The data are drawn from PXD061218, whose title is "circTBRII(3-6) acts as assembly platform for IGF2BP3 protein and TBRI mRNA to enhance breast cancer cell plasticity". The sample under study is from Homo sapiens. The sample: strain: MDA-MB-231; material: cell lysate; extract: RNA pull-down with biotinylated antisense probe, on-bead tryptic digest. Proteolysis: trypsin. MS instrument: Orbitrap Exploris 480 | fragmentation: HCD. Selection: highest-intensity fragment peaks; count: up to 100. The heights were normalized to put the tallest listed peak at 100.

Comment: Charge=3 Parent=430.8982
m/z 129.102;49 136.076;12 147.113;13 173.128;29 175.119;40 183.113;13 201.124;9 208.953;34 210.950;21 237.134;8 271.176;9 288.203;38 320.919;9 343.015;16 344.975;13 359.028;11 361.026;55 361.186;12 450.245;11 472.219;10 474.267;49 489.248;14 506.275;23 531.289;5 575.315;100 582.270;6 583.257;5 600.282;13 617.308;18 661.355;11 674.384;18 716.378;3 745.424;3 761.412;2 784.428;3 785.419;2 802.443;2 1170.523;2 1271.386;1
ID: KMTQQVTGELR (prob. 99%)
Monoisotopic mass: 1289.6762 Da; Matched intensity: 53%; From protein: Bifunctional 3'-5' exonuclease/ATP-dependent helicase WRN (WRN, Q14191); Organism: Homo sapiens; Precursor neutral mass: 1289.673 Da
Peak identities:
  575.315 y5
  474.267 y4
  175.119 y1
  288.203 y2
  173.128 int. VT-CO
  617.308 b5
  674.384 y6
  489.248 b4
  183.113 int. VT-H2O
  600.282 b5-NH3
  472.219 b4-NH3
  271.176 y2-NH3
  201.124 int. VT
  716.378 b6
  784.428 y7-H2O
  802.443 y7
  785.419 y7-NH3